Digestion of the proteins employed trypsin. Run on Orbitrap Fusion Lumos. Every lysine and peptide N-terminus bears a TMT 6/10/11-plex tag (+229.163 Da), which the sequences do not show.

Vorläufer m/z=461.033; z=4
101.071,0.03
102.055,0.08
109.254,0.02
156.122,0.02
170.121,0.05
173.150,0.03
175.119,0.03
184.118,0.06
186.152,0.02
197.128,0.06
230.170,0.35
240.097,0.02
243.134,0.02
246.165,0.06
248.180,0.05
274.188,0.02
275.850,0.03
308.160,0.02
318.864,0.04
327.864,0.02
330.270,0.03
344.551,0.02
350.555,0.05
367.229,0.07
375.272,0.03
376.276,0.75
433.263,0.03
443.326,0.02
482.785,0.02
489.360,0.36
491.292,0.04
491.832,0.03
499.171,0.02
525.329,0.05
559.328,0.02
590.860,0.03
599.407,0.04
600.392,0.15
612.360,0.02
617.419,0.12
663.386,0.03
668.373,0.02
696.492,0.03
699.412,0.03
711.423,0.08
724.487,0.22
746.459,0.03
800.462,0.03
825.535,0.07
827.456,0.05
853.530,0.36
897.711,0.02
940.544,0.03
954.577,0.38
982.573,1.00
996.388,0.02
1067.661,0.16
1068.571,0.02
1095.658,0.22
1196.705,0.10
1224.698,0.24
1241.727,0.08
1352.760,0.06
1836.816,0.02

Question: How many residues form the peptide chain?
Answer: 9 residues.

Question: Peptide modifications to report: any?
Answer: No, nothing to report.

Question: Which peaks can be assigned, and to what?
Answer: Imm-Q at 101.071; Imm-E at 102.055; b1 2+ at 184.118; tag ion at 230.170; internal-EL at 243.134; b1 at 367.229; y1 at 376.276; b4-H2O 2+ at 482.785; y2 at 489.360; y3-H2O at 599.407; y3-NH3 at 600.392; y3 at 617.419; b7-NH3 2+ at 668.373; a2 at 696.492; b2 at 724.487; y4 at 746.459; a3 at 825.535; b3 at 853.530; a4 at 954.577; b4 at 982.573; a5 at 1067.661; b5 at 1095.658; a6 at 1196.705; b6 at 1224.698; b7 at 1352.760

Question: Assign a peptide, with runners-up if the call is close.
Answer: HKEELEQLK
How sure: firm

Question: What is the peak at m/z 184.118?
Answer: The peak at m/z 184.118 is b1 2+: the first residue (H), charge 2+.

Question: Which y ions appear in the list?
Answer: y1, y2, y3 and y4.